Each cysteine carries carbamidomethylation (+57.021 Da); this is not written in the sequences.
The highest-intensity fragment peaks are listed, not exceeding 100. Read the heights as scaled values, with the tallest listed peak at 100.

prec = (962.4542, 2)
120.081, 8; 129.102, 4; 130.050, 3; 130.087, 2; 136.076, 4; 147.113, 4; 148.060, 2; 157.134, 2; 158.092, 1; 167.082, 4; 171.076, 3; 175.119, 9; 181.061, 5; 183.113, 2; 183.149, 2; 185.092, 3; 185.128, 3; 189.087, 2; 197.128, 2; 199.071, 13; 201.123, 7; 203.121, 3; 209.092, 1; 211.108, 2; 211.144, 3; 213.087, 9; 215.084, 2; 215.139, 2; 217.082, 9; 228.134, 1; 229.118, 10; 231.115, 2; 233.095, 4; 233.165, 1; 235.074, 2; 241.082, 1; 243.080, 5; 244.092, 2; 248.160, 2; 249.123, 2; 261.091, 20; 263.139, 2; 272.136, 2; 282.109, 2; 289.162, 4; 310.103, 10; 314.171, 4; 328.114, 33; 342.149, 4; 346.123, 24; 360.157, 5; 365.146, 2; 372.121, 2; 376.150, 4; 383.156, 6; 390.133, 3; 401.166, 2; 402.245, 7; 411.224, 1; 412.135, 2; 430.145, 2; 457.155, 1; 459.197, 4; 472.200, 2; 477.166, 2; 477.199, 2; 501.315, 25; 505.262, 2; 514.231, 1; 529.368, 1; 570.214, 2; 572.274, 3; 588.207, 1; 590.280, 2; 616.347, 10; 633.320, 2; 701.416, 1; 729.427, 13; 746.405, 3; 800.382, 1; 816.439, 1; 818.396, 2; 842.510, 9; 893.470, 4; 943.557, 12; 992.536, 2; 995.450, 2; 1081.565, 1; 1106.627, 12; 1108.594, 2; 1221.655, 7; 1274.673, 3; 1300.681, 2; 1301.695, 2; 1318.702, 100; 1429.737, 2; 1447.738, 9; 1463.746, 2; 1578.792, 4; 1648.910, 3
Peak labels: 175.119 (y1), 289.162 (y2), 402.245 (y3), 501.315 (y4), 616.347 (y5), 729.427 (y6), 842.510 (y7), 943.557 (y8), 1106.627 (y9), 1221.655 (y10), 1318.702 (y11), 1447.738 (y12), 1578.792 (y13), 217.082 (b2), 346.123 (b3), 477.166 (b4), 158.092 (y1-NH3), 272.136 (y2-NH3), 1300.681 (y11-H2O), 1429.737 (y12-H2O), 199.071 (b2-H2O), 328.114 (b3-H2O), 189.087 (a2), 185.092 (int(PD-CO)), 197.128 (int(TI-H2O)), 201.123 (int(LD-CO)), 213.087 (int(PD)), 215.139 (int(TI)), 228.134 (int(LN)), 229.118 (int(LD)), 233.095 (int(EM-CO)), 243.080 (int(EM-H2O)), 261.091 (int(EM)), 372.121 (int(EME-H2O)), 376.150 (int(PDY)), 390.133 (int(EME)), 477.199 (int(PDYT)), 590.280 (int(PDYTI)), 136.076 (imm. Y), 1301.695 (y11-H2O M+1)
Hits:
1. ESEMEPDYTILDVLNR	very strong
Bond coverage: 14 of 15; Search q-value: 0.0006; Neutral mass: 1922.894 Da

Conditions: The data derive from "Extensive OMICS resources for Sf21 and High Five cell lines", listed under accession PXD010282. Species listed for the study: Spodoptera frugiperda and Trichoplusia ni. Experimental condition: strain: Sf21; material: cells; extract: tryptic peptides, high pH reversed-phase prefractionated; method: MaxQuant Andromeda peak list, HCD FTMS. Digest: trypsin. Where isotope peaks gave a fragment's charge, it was converted to its singly charged m/z.